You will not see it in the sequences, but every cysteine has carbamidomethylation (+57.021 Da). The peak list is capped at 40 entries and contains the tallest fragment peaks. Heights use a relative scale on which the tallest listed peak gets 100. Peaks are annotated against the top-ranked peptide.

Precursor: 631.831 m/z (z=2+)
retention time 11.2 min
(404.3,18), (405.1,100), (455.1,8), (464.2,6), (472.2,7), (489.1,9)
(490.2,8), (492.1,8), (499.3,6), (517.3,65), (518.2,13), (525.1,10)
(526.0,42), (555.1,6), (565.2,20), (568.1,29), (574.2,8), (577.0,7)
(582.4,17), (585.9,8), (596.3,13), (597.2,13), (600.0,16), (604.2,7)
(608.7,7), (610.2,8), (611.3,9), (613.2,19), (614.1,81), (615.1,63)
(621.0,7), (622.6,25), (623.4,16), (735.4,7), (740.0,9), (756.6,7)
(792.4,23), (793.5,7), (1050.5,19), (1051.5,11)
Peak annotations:
464.2	y4
565.2	y5
735.4	y7
792.4	y8
1050.5	y12
526.0	y12++
582.4	y13++
622.6	precursor-H2O++
793.5	y8 M+1
1051.5	y12 M+1
Rank 1: VLGGGSGGITM[Oxidation]AAR (confidence 0.85) or anything else (confidence 0.15)
Mods: oxidation on M11
Elemental formula: C51H91N17O18S
Calculated monoisotopic mass: 1261.6449 Da
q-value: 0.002
Protein: Sulfide:quinone oxidoreductase, mitochondrial (SQOR, Q9Y6N5)
Neutral mass: 1261.647 Da
Termini: one end was not made by the enzyme
Order taken from the database: G3-S6, G8-I9, M11-R14

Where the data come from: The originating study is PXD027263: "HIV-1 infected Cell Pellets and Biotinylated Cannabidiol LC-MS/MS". Organism(s): Homo sapiens. Sample details: strain: U1 (HIV-1 infected promonocytic cell line); material: cell lysate, PMA-differentiated monocyte-derived macrophages; treatment: D-biotin (control bait); extract: streptavidin pull-down, high salt wash (TNE300 + 0.1% NP40). The proteins underwent trypsin digestion. Tandem mass spectra were obtained on Orbitrap Fusion by means of CID fragmentation. Fragment m/z values are accurate only to about 0.5.